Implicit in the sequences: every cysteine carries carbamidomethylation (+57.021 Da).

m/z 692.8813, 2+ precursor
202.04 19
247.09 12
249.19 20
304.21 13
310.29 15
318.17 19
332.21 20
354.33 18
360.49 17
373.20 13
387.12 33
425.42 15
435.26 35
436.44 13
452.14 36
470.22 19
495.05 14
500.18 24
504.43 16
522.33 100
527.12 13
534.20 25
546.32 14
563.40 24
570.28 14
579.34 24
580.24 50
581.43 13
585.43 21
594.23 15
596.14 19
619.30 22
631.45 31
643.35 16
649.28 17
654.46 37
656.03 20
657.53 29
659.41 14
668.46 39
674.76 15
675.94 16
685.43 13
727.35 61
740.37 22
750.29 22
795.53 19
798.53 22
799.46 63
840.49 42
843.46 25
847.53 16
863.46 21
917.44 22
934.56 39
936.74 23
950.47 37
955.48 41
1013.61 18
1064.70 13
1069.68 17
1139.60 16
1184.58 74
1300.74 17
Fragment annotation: 435.26 is y3; 522.33 is y4; 685.43 is y5; 798.53 is y6; 1184.58 is y10; 649.28 is y11²⁺; 373.20 is b4; 863.46 is b8; 950.47 is b9; 470.22 is b5-H2O; 436.44 is y3+i
Candidate: SIATDVLYSFLR (very strong, 99%)
PTMs: none; Matched intensity: 23%; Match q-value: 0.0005; Precursor neutral mass: 1383.748 Da

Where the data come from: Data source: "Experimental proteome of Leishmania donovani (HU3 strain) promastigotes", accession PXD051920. Organism: Leishmania donovani. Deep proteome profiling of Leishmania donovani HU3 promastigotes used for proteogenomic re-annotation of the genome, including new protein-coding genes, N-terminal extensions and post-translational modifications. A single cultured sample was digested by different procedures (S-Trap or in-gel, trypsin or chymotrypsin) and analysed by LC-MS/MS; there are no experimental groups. The sample: strain: HU3; material: promastigote cells; time: mid-logarithmic growth phase; medium: RPMI with 10% fetal bovine serum and hemin. Enzyme used for proteolysis: trypsin. The instrument was LTQ Orbitrap Velos. Fragment masses are of low resolution, good to about 0.5 m/z.